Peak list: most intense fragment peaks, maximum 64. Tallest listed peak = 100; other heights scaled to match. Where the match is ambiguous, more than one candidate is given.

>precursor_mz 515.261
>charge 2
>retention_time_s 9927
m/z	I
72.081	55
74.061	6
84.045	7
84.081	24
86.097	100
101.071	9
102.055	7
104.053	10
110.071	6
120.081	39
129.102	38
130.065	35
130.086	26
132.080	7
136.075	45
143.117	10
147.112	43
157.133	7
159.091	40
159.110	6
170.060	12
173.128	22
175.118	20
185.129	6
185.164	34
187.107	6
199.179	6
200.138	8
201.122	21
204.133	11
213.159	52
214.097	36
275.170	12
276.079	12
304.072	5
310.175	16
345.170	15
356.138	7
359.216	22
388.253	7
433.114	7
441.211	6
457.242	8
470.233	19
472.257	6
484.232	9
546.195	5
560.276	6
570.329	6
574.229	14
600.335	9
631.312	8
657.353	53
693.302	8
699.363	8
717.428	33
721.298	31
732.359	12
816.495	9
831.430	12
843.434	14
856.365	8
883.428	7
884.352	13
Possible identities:
1. WWGPDLAGK: 0.99
PTMs: none | Elemental formula: C50H68N12O12 | Calculated mass: 1028.5080 Da | Bond coverage: 7 of 8 | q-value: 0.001 | Stretches of unproven order: P4-D5
Assigned peaks: 84.081 -> imm K-NH3; 86.097 -> imm L/I; 129.102 -> y1-H2O+; 130.086 -> y1-NH3+; 147.112 -> y1+; 159.091 -> imm W; 187.107 -> y2-NH3+; 204.133 -> y2+; 275.170 -> y3+; 345.170 -> a2+; 388.253 -> y4+; 600.335 -> y6+; 657.353 -> y7+; 843.434 -> y8+

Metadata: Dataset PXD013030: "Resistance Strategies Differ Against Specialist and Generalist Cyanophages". Experimental condition: organism: Synechococcus; treatment: cyanophage infection. The peptides come from proteins digested with trypsin. Fragment spectra were generated by HCD and measured on Q Exactive.